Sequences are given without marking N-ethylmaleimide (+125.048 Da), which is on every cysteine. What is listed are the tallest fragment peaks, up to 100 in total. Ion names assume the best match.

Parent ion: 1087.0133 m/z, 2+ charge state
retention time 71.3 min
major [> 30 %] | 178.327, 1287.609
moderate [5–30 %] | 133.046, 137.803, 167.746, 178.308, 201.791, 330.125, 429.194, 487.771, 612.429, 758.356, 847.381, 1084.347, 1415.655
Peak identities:
- 330.125: b3
- 429.194: b4
- 758.356: b7
- 847.381: y6
- 1287.609: y10
- 1415.655: y11
Interpretation: DVDVSELQPVMIEDYQHR
Conf.: probable, 90%
Chemical formula: C93H145N25O33S
Mass error: -1.7 ppm
Bond coverage: 5 of 17
Measured neutral mass: 2172.012 Da
Order not fixed by the main ion series: D1-D3, S5-L7, P9-I12, E13-R18

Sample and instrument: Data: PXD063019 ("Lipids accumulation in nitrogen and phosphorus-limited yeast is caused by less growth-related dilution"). The study's record names Yarrowia lipolytica and Rhodotorula toruloides. Sample details: strain: IFO0880; material: cells; method: label-free data-dependent acquisition, Orbitrap Fusion Lumos. Proteins were proteolysed with trypsin. Method used for fragmentation: HCD.